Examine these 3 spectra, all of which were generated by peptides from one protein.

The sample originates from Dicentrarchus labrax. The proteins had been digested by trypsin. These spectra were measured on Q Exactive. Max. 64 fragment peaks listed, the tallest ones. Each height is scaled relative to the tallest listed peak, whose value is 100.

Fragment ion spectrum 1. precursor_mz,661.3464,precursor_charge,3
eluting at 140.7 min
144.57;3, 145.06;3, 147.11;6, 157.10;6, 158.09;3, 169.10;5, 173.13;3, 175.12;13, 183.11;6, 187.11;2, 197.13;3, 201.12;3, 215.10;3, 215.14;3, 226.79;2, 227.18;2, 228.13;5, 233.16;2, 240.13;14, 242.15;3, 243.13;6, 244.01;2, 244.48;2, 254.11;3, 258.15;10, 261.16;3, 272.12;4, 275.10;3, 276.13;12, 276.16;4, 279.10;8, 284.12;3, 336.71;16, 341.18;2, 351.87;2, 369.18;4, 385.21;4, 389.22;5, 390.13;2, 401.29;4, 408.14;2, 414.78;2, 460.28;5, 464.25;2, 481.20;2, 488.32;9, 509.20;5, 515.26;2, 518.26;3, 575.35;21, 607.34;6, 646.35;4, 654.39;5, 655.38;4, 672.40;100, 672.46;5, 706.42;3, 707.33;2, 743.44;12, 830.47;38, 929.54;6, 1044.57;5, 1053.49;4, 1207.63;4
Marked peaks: y1 +R at 175.12, y3 +LL at 401.29, y4 +S at 488.32, y5 +S at 575.35, y6 +P at 672.40, y6^2 at 336.71, y7 +A at 743.44, y8 +S at 830.47, y9 +V at 929.54, y10 +D at 1044.57, y11 +Y at 1207.63, b2 +GS at 145.06, b3 +I at 258.15, b6 +FQL at 646.35, b9 +EYD at 1053.49, y1-NH3 at 158.09, y6-H2O at 654.39, b3-H2O at 240.13, b5-H2O at 515.26, internal AP at 169.10, internal SI-CO at 173.13, internal SI-H2O at 183.11, internal VS at 187.11, internal SI at 201.12, internal DV at 215.10, internal LE-CO at 215.14, internal LL at 227.18, internal IF-CO at 233.16, internal QL at 242.15, internal LE at 243.13, internal PSS-H2O at 254.11, internal IF at 261.16, internal PSS at 272.12, internal FQ at 276.13, internal YD at 279.10, internal PSSL at 385.21, internal IFQ at 389.22, internal EYD-H2O at 390.13, internal EYD at 408.14, internal FQLE at 518.26
Peptide: GSIFQLEYDVSAPSSLLR
Reliability: firm

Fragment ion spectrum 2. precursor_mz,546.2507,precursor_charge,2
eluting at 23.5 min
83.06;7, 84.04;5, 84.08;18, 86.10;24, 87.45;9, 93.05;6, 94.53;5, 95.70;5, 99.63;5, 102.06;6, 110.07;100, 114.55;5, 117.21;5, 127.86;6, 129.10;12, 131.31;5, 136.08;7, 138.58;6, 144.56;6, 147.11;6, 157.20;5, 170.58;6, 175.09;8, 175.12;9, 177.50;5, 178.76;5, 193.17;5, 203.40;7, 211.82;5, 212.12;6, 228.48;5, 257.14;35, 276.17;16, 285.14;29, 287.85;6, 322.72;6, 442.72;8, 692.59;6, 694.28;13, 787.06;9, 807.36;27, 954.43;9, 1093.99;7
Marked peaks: y1 +R at 175.12, y2 +T at 276.17, y5 +C[Carbamidomethyl]EE at 694.28, y6 +L at 807.36, y7 +F at 954.43, b2 +HF at 285.14, a2 at 257.14, E-H2O immonium at 84.04, L/I immonium at 86.10, E immonium at 102.06, H immonium at 110.07
Peptide: HFLC[Carbamidomethyl]EETR
Reliability: firm

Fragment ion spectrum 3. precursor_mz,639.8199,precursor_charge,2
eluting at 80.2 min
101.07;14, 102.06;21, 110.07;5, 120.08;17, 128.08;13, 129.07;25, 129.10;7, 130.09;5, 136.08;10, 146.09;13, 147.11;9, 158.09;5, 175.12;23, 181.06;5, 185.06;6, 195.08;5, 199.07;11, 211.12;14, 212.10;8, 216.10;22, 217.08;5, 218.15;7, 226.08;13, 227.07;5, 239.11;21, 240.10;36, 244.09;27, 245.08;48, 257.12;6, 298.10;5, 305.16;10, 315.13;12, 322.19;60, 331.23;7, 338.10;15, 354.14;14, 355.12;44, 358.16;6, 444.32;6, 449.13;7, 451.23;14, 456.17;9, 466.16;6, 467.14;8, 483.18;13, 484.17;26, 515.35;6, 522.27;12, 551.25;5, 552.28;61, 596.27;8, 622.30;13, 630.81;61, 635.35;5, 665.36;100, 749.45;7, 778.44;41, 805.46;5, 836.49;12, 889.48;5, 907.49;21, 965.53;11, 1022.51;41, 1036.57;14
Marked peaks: y1 +R at 175.12, y2 +F at 322.19, y3 +E at 451.23, y4 +T at 552.28, y5 +L at 665.36, y6 +I at 778.44, y7 +E at 907.49, y8 +D at 1022.51, b2 +QQ at 257.12, y1-NH3 at 158.09, y2-NH3 at 305.16, y7-H2O at 889.48, b2-H2O at 239.11, b2-NH3 at 240.10, b3-H2O at 354.14, b3-NH3 at 355.12, b4-H2O at 483.18, b4-NH3 at 484.17, b5-H2O at 596.27, a1 at 101.07, prec-H2O^2 at 630.81, internal QD-CO at 216.10, internal DE-CO at 217.08, internal DE-H2O at 227.07, internal QD at 244.09, internal DE at 245.08, internal DEI at 358.16, E immonium at 102.06, F immonium at 120.08
Peptide: QQDEILTEFR
Reliability: firm

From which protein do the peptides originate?
SEC14-like protein 2 (sec14l7, A0A8C4DZT9).

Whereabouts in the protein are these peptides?
QQDEILTEFR (11-20), HFLCEETR (208-215), GSIFQLEYDVSAPSSLLR (288-305).

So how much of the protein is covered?
Sequence coverage is 9% (36 of 399 residues).